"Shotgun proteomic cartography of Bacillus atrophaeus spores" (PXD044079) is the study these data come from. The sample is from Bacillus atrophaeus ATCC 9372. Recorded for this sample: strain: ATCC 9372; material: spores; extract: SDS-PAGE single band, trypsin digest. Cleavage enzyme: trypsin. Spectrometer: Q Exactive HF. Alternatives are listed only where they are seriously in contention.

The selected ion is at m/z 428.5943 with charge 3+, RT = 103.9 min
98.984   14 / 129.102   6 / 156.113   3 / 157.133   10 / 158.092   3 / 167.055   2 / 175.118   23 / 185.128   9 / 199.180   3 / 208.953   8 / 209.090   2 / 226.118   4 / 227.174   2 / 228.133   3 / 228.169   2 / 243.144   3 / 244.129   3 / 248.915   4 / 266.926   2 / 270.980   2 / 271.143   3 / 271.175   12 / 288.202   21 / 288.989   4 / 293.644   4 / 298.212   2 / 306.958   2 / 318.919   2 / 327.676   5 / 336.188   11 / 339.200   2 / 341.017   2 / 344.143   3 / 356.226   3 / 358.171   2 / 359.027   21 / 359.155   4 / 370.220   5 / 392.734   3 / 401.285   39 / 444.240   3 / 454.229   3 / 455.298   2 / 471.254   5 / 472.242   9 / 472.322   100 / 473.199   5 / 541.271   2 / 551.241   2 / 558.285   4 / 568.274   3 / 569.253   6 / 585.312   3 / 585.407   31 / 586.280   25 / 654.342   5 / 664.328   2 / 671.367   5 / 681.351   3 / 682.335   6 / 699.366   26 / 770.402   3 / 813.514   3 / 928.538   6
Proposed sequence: LNKDDILAILR (confidence 99%)
Chemical formula: C57H102N16O17
Monoisotopic mass: 1282.7609 Da
Precursor mass error: +0.1 ppm
Share of listed intensity explained: 74%
Bond coverage: 9 of 10
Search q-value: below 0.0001
From protein: YugK (BATR1942_13525, A0ABM5M0D3)
Taxon: Bacillus atrophaeus
Labelled peaks: 472.322 = y4 | 401.285 = y3 | 585.407 = y5 | 699.366 = b6 | 586.280 = b5 | 175.118 = y1 | 288.202 = y2 | 271.175 = y2-NH3 | 157.133 = internal-LA-CO | 185.128 = internal-LA | 569.253 = b5-NH3 | 682.335 = b6-NH3 | 928.538 = y8 | 671.367 = a6 | 471.254 = b4 | 473.199 = internal-NKDD | 293.644 = b5^2+ | 359.155 = internal-KDD | 558.285 = a5 | 243.144 = internal-NK | 158.092 = y1-NH3 | 199.180 = internal-IL-CO | 454.229 = b4-NH3 | 244.129 = internal-KD | 356.226 = b3 | 681.351 = b6-H2O | 228.133 = b2 | 568.274 = b5-H2O | 344.143 = internal-DDI | 813.514 = y7 | 455.298 = y4-NH3 | 227.174 = internal-IL | 298.212 = internal-ILA | 339.200 = b3-NH3 | 358.171 = internal-NKD